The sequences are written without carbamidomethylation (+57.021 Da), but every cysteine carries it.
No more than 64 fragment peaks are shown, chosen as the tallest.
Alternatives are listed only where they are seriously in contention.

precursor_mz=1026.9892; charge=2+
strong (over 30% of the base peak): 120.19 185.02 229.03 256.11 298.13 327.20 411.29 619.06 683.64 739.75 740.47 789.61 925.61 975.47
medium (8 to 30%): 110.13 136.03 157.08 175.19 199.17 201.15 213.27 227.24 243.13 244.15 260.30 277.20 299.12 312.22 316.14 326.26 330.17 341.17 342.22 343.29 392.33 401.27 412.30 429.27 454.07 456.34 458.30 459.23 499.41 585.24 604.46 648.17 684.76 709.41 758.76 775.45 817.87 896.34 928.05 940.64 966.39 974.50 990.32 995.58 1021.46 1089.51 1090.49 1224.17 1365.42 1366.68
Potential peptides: {"ALAAN[Deamidated]GFNDVDFEIVESIAG": 0.85, "something else": 0.15}
Mods: deamidation on N5 | Chemical formula: C91H137N21O33 | Theoretical neutral mass: 2051.9688 Da | Mass error: -2.4 ppm | Matched intensity: 16% | Source protein: SH3 fold domain-containing protein (SPN3US_0017, G5DEB0) | Order not fixed by the main ion series: A1-L2, N5-G6, F7-V10, F12-E13, I14-S17, I18-G20
Ions assigned: 185.02: b_2, 256.11: b_3, 120.19: immonium F, 327.20: b_4, 1365.42: b_13, 974.50: b_10, 157.08: a_2, 1089.51: b_11, 260.30: y_3, 499.41: b_6

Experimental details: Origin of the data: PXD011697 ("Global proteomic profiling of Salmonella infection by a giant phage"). Origin (species): Salmonella phage SPN3US. Recorded for this sample: material: cells; medium: M9CA medium with glucose. Proteolytic enzyme: trypsin. Analysis was carried out on Orbitrap Fusion Lumos. The fragment scans are low resolution (about ±0.5 m/z).